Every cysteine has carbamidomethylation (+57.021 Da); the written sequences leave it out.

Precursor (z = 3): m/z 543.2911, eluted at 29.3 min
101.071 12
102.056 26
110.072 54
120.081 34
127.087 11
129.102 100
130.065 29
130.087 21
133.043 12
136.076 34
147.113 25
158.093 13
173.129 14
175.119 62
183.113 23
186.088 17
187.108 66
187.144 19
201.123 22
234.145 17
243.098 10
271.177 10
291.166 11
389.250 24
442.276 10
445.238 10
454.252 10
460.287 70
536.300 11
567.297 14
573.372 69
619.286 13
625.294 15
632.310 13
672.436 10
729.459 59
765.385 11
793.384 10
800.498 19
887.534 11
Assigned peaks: y1 175.119, y3 389.250, y4 460.287, y5 573.372, y6 672.436, y7 729.459, y8 800.498, y9 887.534, y1-NH3 158.093, y2-NH3 271.177, y4-H2O 442.276, a2 187.108, H immonium 110.072
Matches:
  DVKHM[+15.9949]NSAGVLATLR, near certain, 99%
PTMs: oxidation on M5; Elemental formula: C68H118N22O22S; Precursor error: +0.2 ppm; Bonds covered: 8 of 14; Protein match: 3'(2'),5'-bisphosphate nucleotidase 1 (BPNT1, O95861); Species: Homo sapiens; Neutral mass: 1626.851 Da; Order not shown by the fragments: D1-N6, T13-L14

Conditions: The specimen is from Homo sapiens. Recorded for this sample: material: primary fibroblasts; treatment: interleukin 1-beta; extract: cytoplasmic fraction; method: Q Exactive, data-dependent, label-free. The sample was digested using trypsin. MS/MS fragmentation: HCD.